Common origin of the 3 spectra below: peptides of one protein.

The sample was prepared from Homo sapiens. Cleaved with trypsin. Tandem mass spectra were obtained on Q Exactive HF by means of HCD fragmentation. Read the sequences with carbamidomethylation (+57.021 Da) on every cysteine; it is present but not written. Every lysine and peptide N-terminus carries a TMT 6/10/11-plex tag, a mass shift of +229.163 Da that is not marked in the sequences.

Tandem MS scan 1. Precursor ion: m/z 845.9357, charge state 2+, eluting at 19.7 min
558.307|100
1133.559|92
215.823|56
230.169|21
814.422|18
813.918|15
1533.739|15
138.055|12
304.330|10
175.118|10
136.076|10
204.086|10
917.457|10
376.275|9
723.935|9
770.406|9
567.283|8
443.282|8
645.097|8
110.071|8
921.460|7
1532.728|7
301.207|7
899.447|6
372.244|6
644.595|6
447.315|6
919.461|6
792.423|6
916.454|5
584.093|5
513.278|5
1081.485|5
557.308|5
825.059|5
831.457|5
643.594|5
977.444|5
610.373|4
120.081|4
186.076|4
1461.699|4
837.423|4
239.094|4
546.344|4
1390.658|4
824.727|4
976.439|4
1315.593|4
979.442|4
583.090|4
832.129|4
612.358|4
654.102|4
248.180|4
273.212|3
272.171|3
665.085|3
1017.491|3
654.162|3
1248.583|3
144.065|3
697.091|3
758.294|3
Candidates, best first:
  AAADPHECYAK, very strong
Fragment annotation:
- b4, 558.307
- y7, 1133.559
- tag ion, 230.169
- immonium Y, 136.076
- y1, 376.275
- y4, 770.406
- y7++, 567.283
- b3, 443.282
- immonium H, 110.071
- b7, 921.460
- b1, 301.207
- y5, 899.447
- b2, 372.244
- y2, 447.315
- b6, 792.423
- b8, 1081.485
- y3, 610.373
- precursor-NH3++, 837.423
- y10, 1390.658
- b10, 1315.593
- a1, 273.212
- y8, 1248.583
- PHECYA internal, 758.294

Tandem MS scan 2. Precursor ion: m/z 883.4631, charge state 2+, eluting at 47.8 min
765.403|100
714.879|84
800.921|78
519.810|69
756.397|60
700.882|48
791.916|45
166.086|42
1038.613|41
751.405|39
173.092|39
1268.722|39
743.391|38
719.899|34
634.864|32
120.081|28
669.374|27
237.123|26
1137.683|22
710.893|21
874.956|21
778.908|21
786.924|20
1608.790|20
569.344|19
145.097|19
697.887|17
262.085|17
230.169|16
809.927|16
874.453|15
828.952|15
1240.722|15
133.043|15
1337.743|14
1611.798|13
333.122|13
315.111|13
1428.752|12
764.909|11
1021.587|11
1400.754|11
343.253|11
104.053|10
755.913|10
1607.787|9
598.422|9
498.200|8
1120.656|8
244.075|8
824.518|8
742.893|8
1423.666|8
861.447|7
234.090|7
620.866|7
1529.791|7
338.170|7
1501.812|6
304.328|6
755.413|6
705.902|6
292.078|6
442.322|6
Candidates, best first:
  LVRPEVDVMCTAF, very strong
Fragment annotation:
- b11++, 765.403
- b10++, 714.879
- b12++, 800.921
- b7++, 519.810
- b11-H2O++, 756.397
- b12-H2O++, 791.916
- y1, 166.086
- b7, 1038.613
- TA internal, 173.092
- b9, 1268.722
- b9++, 634.864
- immonium F, 120.081
- y2, 237.123
- b8, 1137.683
- precursor-H2O++ M+1, 874.956
- b8++, 569.344
- TA-CO internal, 145.097
- CT internal, 262.085
- tag ion, 230.169
- precursor-H2O++, 874.453
- a9, 1240.722
- immonium C(cam), 133.043
- CTA internal, 333.122
- CTA-H2O internal, 315.111
- b10, 1428.752
- b7-NH3, 1021.587
- a10, 1400.754
- b1, 343.253
- immonium M, 104.053
- b3, 598.422
- y4, 498.200
- b8-NH3, 1120.656
- CT-H2O internal, 244.075
- b5, 824.518
- y12, 1423.666
- CT-CO internal, 234.090
- b11, 1529.791
- y3, 338.170
- a11, 1501.812
- MC internal, 292.078
- b2, 442.322

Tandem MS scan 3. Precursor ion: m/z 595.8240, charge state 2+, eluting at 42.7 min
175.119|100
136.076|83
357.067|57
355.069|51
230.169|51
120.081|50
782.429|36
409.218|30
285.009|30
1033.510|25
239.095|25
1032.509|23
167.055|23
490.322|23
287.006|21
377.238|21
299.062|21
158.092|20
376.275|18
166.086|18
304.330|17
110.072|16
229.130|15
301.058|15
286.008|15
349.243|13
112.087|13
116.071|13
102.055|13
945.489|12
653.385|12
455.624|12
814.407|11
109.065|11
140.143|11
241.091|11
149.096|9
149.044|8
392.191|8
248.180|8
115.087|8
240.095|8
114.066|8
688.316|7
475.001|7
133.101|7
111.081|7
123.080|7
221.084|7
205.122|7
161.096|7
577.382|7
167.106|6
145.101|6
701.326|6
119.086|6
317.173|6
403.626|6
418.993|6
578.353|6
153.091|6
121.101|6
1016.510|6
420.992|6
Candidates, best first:
  FLYEYAR, very strong
Fragment annotation:
- y1, 175.119
- immonium Y, 136.076
- tag ion, 230.169
- immonium F, 120.081
- b4, 782.429
- y3, 409.218
- b2, 490.322
- b1, 377.238
- y1-NH3, 158.092
- y2-NH3, 229.130
- a1, 349.243
- immonium R-NH3, 112.087
- immonium E, 102.055
- b5, 945.489
- b3, 653.385
- y6, 814.407
- y3-NH3, 392.191
- y5, 701.326

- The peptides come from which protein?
  Albumin (ALB, P02768).

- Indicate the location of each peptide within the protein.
  LVRPEVDVMCTAF (139-151), FLYEYAR (354-360), AAADPHECYAK (386-396).

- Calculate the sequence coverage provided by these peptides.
  The covered part amounts to 31 of 609 residues (5%).